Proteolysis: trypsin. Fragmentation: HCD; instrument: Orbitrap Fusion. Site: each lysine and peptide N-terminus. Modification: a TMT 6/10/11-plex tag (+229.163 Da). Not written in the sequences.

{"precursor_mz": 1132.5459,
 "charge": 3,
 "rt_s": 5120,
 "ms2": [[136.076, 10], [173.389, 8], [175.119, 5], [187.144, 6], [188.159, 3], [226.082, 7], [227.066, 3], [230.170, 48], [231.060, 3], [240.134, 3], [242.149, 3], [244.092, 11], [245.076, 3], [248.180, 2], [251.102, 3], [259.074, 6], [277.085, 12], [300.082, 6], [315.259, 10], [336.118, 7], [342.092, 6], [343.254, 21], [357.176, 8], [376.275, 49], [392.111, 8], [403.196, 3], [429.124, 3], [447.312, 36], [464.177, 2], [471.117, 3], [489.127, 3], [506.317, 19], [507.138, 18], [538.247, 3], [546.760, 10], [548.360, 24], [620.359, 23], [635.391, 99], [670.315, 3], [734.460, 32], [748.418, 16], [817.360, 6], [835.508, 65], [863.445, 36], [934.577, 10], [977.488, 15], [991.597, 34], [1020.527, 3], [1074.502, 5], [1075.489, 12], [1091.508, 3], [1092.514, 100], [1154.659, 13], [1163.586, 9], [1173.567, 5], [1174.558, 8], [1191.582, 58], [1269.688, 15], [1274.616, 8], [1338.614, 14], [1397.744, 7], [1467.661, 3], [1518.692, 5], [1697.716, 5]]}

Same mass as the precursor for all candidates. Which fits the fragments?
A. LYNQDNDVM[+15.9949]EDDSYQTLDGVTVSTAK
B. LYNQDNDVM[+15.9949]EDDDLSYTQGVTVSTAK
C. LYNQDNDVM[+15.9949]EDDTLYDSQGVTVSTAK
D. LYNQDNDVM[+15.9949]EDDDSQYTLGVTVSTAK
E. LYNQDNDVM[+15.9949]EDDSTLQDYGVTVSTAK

E.

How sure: very strong
Fragment matches: imm(Y) 136.076; internal ED-H2O 227.066; intact tag 230.170; internal DD 231.060; internal LQ 242.149; internal QD 244.092; internal ED 245.076; internal M[+15.9949]E-H2O 259.074; internal M[+15.9949]E 277.085; a1 315.259; internal DYG 336.118; b1 343.254; internal LQD 357.176; y1 376.275; internal M[+15.9949]ED 392.111; y2 447.312; internal QDYG 464.177; b2 506.317; internal M[+15.9949]EDD 507.138; y3 548.360; b3 620.359; y4 635.391; y5 734.460; b4 748.418; y6 835.508; b5 863.445; y7 934.577; b6 977.488; y8 991.597; b7-H2O 1074.502; b7-NH3 1075.489; b7 1092.514; y9 1154.659; a8 1163.586; b8-H2O 1173.567; b8-NH3 1174.558; b8 1191.582; y10 1269.688; b9-CH4SO 1274.616; b9 1338.614; y11 1397.744; b10 1467.661; b11-CH4SO 1518.692; b12 1697.716